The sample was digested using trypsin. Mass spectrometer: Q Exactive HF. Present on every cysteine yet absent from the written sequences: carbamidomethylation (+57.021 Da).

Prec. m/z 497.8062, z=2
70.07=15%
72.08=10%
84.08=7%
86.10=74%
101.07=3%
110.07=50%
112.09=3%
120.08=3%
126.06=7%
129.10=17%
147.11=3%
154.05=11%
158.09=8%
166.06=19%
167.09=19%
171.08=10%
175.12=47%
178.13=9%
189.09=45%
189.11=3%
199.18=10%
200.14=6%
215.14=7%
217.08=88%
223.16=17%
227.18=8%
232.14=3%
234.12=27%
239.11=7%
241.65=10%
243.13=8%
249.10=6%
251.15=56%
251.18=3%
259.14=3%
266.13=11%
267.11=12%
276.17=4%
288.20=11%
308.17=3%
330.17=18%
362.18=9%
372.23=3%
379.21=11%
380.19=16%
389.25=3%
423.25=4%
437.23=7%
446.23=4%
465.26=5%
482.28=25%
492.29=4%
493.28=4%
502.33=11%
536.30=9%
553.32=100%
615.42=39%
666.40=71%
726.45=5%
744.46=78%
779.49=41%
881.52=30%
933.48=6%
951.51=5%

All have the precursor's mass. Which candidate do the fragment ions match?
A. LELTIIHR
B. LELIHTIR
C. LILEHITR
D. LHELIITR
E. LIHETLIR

D fits best. Ion types: b and y; matched: 3 for A, 5 for B, 5 for C, 10 for D and 6 for E.

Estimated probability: 0.99
Explained peaks:
744.46  y6
86.10  imm(L/I)
251.15  b2
110.07  imm(H)
175.12  y1
615.42  y5
881.52  y7
223.16  a2
380.19  b3
502.33  y4
362.18  b3-H2O
158.09  y1-NH3
726.45  y6-H2O
493.28  b4
276.17  y2
389.25  y3
259.14  y2-NH3
372.23  y3-NH3
112.09  imm(R-NH3)